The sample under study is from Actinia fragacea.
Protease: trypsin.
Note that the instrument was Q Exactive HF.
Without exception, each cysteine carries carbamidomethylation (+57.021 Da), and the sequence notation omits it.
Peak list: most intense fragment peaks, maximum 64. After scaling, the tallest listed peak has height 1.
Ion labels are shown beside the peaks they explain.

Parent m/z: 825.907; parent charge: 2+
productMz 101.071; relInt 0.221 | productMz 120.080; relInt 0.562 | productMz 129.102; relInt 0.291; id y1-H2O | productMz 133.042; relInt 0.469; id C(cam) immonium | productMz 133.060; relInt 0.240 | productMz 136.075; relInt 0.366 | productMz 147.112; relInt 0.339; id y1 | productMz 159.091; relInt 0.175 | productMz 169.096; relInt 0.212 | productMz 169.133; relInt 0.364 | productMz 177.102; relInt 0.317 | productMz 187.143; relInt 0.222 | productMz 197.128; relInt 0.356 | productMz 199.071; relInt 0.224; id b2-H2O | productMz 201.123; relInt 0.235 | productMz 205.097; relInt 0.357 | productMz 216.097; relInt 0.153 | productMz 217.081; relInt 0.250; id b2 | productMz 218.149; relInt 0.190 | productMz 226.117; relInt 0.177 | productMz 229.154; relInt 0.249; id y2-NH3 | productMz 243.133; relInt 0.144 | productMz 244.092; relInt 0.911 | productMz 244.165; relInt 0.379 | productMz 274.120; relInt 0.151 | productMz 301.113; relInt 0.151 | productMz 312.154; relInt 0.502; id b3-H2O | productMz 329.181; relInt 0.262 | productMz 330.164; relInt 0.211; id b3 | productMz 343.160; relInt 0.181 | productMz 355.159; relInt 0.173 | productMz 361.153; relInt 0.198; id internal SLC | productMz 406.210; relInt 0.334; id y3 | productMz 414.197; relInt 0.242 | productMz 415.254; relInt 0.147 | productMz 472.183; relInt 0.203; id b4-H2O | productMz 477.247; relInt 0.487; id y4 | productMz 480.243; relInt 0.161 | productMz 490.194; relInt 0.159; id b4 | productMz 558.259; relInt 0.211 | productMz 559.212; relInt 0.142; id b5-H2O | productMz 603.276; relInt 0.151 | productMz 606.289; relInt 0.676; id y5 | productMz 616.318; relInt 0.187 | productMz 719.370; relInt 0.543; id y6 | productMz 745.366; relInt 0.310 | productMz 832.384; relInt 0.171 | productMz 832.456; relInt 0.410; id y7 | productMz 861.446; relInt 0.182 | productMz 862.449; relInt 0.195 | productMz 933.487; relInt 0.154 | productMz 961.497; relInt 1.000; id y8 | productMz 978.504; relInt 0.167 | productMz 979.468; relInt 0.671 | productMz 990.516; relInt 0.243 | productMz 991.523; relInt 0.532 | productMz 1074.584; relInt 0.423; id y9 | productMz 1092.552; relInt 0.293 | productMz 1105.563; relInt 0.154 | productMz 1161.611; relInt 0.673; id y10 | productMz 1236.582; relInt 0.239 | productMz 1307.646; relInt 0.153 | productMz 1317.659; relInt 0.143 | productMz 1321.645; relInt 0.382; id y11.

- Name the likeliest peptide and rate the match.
  ESLCSLELIEACVK, confident, 99%